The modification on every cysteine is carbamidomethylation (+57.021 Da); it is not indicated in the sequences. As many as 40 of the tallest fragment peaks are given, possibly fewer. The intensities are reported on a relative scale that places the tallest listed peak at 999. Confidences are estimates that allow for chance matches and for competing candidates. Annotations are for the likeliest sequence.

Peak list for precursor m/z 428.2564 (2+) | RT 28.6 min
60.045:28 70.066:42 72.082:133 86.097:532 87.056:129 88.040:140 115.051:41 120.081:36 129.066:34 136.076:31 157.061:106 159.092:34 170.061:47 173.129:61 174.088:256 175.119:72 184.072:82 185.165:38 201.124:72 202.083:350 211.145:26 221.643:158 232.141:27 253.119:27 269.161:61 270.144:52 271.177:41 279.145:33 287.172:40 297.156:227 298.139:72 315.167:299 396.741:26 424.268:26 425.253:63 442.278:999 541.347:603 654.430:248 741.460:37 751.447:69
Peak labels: 175.12 (y1 +R) | 232.14 (y2 +G) | 442.28 (y4 +PL) | 221.64 (y4^2) | 541.35 (y5 +V) | 271.18 (y5^2) | 654.43 (y6 +I) | 741.46 (y7 +S) | 202.08 (b2 +NS) | 315.17 (b3 +I) | 424.27 (y4-18) | 425.25 (y4-17) | 184.07 (b2-18) | 297.16 (b3-18) | 298.14 (b3-17) | 87.06 (a1) | 174.09 (a2) | 287.17 (a3) | 173.13 (SI-28 internal) | 201.12 (SI internal) | 211.15 (PL internal) | 60.05 (Imm-S) | 70.07 (Imm-P) | 72.08 (Imm-V) | 86.10 (Imm-L/I)
Best hit: NSIVPLGR (confidence 0.99)
Formula: C37H66N12O11 | Calculated monoisotopic mass: 854.4974 Da | Explained intensity: 86% | Bond coverage: 6 of 7 | Species: Photorhabdus laumondii | Measured neutral mass: 854.498 Da | Stretches of unproven order: P5-L6

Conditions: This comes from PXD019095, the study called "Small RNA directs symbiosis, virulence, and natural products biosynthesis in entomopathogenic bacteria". The origin of the sample is Photorhabdus laumondii. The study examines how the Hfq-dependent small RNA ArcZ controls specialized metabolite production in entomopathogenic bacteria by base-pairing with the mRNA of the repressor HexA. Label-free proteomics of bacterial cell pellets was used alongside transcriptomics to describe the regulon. Digestion enzyme: trypsin. The spectra were recorded on Q Exactive.